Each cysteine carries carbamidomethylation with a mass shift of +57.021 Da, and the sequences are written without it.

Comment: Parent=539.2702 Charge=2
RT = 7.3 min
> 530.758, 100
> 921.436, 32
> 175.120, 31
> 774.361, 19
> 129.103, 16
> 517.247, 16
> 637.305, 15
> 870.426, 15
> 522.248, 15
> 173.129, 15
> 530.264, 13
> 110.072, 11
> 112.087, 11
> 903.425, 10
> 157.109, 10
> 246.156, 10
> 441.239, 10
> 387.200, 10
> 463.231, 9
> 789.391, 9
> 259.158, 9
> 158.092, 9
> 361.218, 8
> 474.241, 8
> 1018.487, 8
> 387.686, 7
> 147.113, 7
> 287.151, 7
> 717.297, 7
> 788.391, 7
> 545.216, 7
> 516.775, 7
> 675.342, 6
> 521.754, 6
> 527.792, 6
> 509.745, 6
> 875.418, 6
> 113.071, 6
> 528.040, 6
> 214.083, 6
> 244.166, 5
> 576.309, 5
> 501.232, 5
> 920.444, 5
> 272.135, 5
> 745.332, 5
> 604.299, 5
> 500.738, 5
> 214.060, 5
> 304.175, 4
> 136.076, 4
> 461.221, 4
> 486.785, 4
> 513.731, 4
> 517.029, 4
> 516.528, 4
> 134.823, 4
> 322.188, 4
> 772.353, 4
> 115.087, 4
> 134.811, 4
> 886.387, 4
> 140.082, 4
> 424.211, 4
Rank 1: RFHYANNR
Certainty: very strong, 99%
Modifications: none; Elemental formula: C47H68N18O12; Monoisotopic mass: 1076.5264 Da; Share of listed intensity explained: 56%; Bond coverage: 7 of 7; Protein match: Venom phosphodiesterase CdcPDE (LOC100536156, A0AC58HZM9); Residues: 439-446; Protein's organism: Danio rerio; Residues whose order the peaks leave open: none
Ion assignments:
> 530.758, 100 [precursor-NH3²⁺]
> 921.436, 32 [y7]
> 175.120, 31 [y1]
> 774.361, 19 [y6]
> 129.103, 16 [?]
> 517.247, 16 [?]
> 637.305, 15 [y5]
> 870.426, 15 [?]
> 522.248, 15 [?]
> 173.129, 15 [?]
> 530.264, 13 [precursor-H2O²⁺]
> 110.072, 11 [imm(H)]
> 112.087, 11 [imm(R-NH3)]
> 903.425, 10 [b7]
> 157.109, 10 [y1-H2O]
> 246.156, 10 [?]
> 441.239, 10 [b3]
> 387.200, 10 [?]
> 463.231, 9 [?]
> 789.391, 9 [b6]
> 259.158, 9 [?]
> 158.092, 9 [y1-NH3]
> 361.218, 8 [?]
> 474.241, 8 [y4]
> 1018.487, 8 [?]
> 387.686, 7 [y6²⁺]
> 147.113, 7 [?]
> 287.151, 7 [b2-NH3]
> 717.297, 7 [?]
> 788.391, 7 [?]
> 545.216, 7 [?]
> 516.775, 7 [?]
> 675.342, 6 [b5]
> 521.754, 6 [?]
> 527.792, 6 [?]
> 509.745, 6 [?]
> 875.418, 6 [?]
> 113.071, 6 [?]
> 528.040, 6 [?]
> 214.083, 6 [?]
> 244.166, 5 [?]
> 576.309, 5 [a4]
> 501.232, 5 [?]
> 920.444, 5 [?]
> 272.135, 5 [y2-NH3]
> 745.332, 5 [?]
> 604.299, 5 [b4]
> 500.738, 5 [?]
> 214.060, 5 [?]
> 304.175, 4 [b2]
> 136.076, 4 [imm(Y)]
> 461.221, 4 [y7²⁺]
> 486.785, 4 [?]
> 513.731, 4 [?]
> 517.029, 4 [?]
> 516.528, 4 [?]
> 134.823, 4 [?]
> 322.188, 4 [?]
> 772.353, 4 [b6-NH3]
> 115.087, 4 [?]
> 134.811, 4 [?]
> 886.387, 4 [b7-NH3]
> 140.082, 4 [?]
> 424.211, 4 [b3-NH3]

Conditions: The sample was sourced from Danio rerio. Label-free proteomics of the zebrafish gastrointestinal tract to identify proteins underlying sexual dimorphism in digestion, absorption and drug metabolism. Recorded for this sample: material: gastrointestinal tract. Proteins were subjected to digestion with trypsin. Peptides were fragmented with HCD and the spectra were recorded on Q Exactive HF.